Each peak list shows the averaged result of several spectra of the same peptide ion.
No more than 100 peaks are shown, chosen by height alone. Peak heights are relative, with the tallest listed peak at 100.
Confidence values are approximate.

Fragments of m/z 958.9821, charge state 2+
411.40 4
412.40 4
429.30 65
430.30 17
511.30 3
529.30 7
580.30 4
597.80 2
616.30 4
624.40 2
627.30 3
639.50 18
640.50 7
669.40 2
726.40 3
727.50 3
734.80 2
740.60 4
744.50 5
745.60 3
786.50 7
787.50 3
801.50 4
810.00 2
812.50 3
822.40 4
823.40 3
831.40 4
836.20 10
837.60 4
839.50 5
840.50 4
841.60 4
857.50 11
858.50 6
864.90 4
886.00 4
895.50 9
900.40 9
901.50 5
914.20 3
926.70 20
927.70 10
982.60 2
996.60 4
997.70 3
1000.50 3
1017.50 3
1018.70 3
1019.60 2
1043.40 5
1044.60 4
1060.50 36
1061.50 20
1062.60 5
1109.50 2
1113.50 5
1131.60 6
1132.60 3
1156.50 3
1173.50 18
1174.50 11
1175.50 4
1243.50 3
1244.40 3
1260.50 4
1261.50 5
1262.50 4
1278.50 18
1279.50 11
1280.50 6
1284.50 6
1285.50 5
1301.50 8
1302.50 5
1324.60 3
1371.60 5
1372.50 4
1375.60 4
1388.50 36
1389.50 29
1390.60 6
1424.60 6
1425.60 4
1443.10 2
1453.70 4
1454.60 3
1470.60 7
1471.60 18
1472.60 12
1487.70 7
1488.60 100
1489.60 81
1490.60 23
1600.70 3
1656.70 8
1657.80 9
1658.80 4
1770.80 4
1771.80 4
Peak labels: 429.30 [y4]; 639.50 [y6 +PI]; 786.50 [y7 +M(+15.99)]; 900.40 [y8 +N]; 1060.50 [y9 +C(+57.02)]; 1173.50 [y10 +I]; 1301.50 [y11 +Q]; 1388.50 [y12 +S]; 1487.70 [y13 +V]; 1600.70 [y14 +L]; 529.30 [b5]; 616.30 [b6 +S]; 857.50 [b8 +QI]; 1017.50 [b9 +C(+57.02)]; 1131.60 [b10 +N]; 1278.50 [b11 +M(+15.99)]; 1375.60 [b12 +P]; 1488.60 [b13 +I]; 1656.70 [b15 +PA]; 1770.80 [b16 +N]; 1043.40 [y9-NH3]; 1156.50 [y10-NH3]; 1284.50 [y11-NH3]; 1371.60 [y12-NH3]; 511.30 [b5-H2O]; 726.40 [b7-H2O]; 839.50 [b8-H2O]; 1000.50 [b9-NH3]; 1113.50 [b10-H2O]; 1260.50 [b11-H2O]; 1261.50 [b11-NH3]; 1471.60 [b13-NH3]; 640.50 [y6 iso1]; 787.50 [y7 iso1]; 858.50 [b8 iso1]; 901.50 [y8 iso1]; 1044.60 [y9-NH3 iso1]; 1061.50 [y9 iso1]; 1132.60 [b10 iso1]; 1174.50 [y10 iso1]; 1262.50 [b11-NH3 iso1]; 1279.50 [b11 iso1]; 1285.50 [y11-NH3 iso1]; 1302.50 [y11 iso1]; 1372.50 [y12-NH3 iso1]; 1389.50 [y12 iso1]; 1472.60 [b13-NH3 iso1]; 1489.60 [b13 iso1]; 1657.80 [b15 iso1]; 1771.80 [b16 iso1]
Best hit: TSQLVSQIC(+57.02)NM(+15.99)PIPANK - 99%
Modifications: carbamidomethylation on C9 and oxidation on M11
Matched intensity: 73%
Protein's organism: Escherichia coli

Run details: Sample source (organism): Escherichia coli. Peptide fragmentation: CID. Fragment tolerance: 0.5 m/z.